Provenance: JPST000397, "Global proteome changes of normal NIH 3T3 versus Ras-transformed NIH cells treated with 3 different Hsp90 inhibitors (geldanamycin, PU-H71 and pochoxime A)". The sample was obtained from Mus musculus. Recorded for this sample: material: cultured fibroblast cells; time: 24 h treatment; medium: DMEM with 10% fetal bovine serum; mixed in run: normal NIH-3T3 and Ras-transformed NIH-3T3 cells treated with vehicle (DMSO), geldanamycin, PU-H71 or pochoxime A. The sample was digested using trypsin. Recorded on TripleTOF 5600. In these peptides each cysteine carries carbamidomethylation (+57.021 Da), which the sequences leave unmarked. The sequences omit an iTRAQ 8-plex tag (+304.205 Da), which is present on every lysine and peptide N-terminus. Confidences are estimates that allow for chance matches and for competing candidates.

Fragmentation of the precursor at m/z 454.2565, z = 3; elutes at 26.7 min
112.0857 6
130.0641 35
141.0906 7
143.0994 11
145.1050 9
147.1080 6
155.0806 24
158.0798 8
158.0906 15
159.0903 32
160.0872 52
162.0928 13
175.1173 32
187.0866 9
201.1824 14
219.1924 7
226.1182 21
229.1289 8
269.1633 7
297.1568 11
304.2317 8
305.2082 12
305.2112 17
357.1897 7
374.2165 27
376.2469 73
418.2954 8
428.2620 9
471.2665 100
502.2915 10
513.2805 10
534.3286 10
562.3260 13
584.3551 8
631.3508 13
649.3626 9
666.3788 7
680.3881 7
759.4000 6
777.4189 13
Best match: AWSQLPGAAR (almost certain)
Share of listed intensity explained: 64%
From protein: Aldehyde dehydrogenase family 16 member A1 (Aldh16a1, Q571I9)
Position in protein: 92-101
Protein's organism: Mus musculus
Residues whose order the peaks leave open: G7-A9
Fragment ions: 112.0857 [immonium R-NH3], 155.0806 [internal-PG], 158.0906 [y1-NH3], 159.0903 [immonium W], 175.1173 [y1], 226.1182 [internal-PGA], 229.1289 [y2-NH3], 297.1568 [internal-PGAA], 305.2112 [cleaved tag], 357.1897 [y4-NH3], 374.2165 [y4], 376.2469 [b1], 471.2665 [y5], 534.3286 [a2], 562.3260 [b2], 584.3551 [y6], 631.3508 [b3-H2O], 649.3626 [b3], 759.4000 [b4-H2O], 777.4189 [b4]